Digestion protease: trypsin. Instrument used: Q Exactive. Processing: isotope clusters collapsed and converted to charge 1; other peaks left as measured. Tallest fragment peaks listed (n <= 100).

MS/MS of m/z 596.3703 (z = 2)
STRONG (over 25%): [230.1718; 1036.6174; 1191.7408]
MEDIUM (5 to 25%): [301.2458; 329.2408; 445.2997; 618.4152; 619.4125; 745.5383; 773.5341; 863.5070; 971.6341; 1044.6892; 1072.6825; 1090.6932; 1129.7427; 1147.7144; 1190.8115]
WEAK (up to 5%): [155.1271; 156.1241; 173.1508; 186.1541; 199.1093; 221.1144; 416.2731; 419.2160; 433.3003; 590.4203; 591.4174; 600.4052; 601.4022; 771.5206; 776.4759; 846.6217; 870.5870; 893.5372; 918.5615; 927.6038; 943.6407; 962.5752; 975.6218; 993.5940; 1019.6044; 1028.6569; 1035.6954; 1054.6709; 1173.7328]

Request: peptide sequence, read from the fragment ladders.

In neutral form, the 2+ precursor at m/z 596.3703 has a mass of 1190.726 Da.

y ions, from the C-terminus, starting at water plus a proton (19.018):
y2 221.1144: +202.0966 = a mass that would fit A + M, or T + T
y4 419.2160: +198.1016 = a mass that would fit P + T
y5 776.4759: +357.2599 = K(+229.16)
y6 863.5070: +87.0311 = S
Difference between MH+ and the last y ion: 328.23 = V with the terminal +229.16

b ladder, read from the N-terminal end, beginning with a proton (1.007):
b1 329.2408: +328.2335 = V with the terminal +229.16
b2 416.2731: +87.0323 = S
b3 773.5341: +357.2610 = K(+229.16)
b4 870.5870: +97.0529 = P
b5 971.6341: +101.0471 = T
b6 1072.6825: +101.0484 = T
The last b ion falls 101.04 short of MH+ minus water, which corresponds to T

It matches (+229.16)-VSK(+229.16)PTTT, which is 1190.728 Da by calculation.

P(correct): 0.99
Marked peaks:
- 221.1144: y2+
- 230.1718: intact tag
- 301.2458: a1+
- 329.2408: b1+
- 416.2731: b2+
- 419.2160: y4+
- 745.5383: a3+
- 773.5341: b3+
- 776.4759: y5+
- 863.5070: y6+
- 870.5870: b4+
- 943.6407: a5+
- 971.6341: b5+
- 1044.6892: a6+
- 1054.6709: b6-H2O+
- 1072.6825: b6+
- 1191.7408: precursor+